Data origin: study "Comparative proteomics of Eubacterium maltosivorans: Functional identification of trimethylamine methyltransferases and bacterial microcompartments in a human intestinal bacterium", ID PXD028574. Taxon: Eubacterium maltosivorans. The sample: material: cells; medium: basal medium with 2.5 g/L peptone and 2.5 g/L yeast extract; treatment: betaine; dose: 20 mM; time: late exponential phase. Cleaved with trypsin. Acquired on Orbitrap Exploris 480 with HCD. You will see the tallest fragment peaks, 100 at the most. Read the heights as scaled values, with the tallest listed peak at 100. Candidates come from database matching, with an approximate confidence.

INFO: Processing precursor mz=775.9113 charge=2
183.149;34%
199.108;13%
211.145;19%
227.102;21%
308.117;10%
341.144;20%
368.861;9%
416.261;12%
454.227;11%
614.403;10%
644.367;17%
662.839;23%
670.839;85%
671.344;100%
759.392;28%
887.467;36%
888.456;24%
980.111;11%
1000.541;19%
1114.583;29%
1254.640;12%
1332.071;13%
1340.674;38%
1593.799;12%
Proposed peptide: PLPENLQDDIIQR
Probability: 0.99
Modified residues: none; Monoisotopic mass: 1549.8100 Da; Precursor mass error: -1.3 ppm; Cleavage: one end was not made by the enzyme; Order taken from the database: P1-L2, P3-E4, D9-I10, I11-R13
Fragment ions: 183.149 is a2, 199.108 is int(PE-CO), 211.145 is b2, 227.102 is int(PE), 341.144 is int(PEN), 416.261 is y3, 454.227 is int(LPEN), 644.367 is y5, 670.839 is y11 2+, 671.344 is y11 2+ iso1, 759.392 is y6, 887.467 is y7, 1000.541 is y8, 1114.583 is y9, 1340.674 is y11